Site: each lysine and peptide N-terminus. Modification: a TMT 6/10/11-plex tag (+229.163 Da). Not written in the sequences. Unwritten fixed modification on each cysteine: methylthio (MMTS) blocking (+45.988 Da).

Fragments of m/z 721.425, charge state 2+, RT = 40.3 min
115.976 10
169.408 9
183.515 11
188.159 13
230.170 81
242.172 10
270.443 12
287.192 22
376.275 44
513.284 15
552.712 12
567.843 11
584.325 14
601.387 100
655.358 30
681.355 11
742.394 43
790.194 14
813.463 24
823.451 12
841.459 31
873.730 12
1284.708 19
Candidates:
1) GPEAASVPQK [near certain]
Elemental formula: C58[13C]8H110N14[15N]2O19
Theoretical neutral mass: 1440.8342 Da
Bonds covered: 7 of 9
Protein: Tryptophan--tRNA ligase, mitochondrial (WARS2, G1T330)
Stretches of unproven order: P2-E3, P8-Q9
Matched peaks:
376.275,y1+ +K
601.387,y3+ +PQ
287.192,b1+ +G
513.284,b3+ +PE
584.325,b4+ +A
655.358,b5+ +A
742.394,b6+ +S
841.459,b7+ +V
823.451,b7-H2O+
813.463,a7+
230.170,cleaved tag

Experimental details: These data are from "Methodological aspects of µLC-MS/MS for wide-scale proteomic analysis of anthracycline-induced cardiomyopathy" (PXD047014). Species: Oryctolagus cuniculus. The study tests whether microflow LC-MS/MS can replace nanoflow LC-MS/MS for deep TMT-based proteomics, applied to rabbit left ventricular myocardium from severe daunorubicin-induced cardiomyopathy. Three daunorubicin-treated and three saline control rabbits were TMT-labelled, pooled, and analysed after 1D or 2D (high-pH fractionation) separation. Experimental condition: strain: New Zealand White; material: left ventricular myocardium; tmt channels: daunorubicin-treated and saline control, 3 animals each. The proteins were cleaved with trypsin. Which instrument and fragmentation? Q Exactive and HCD.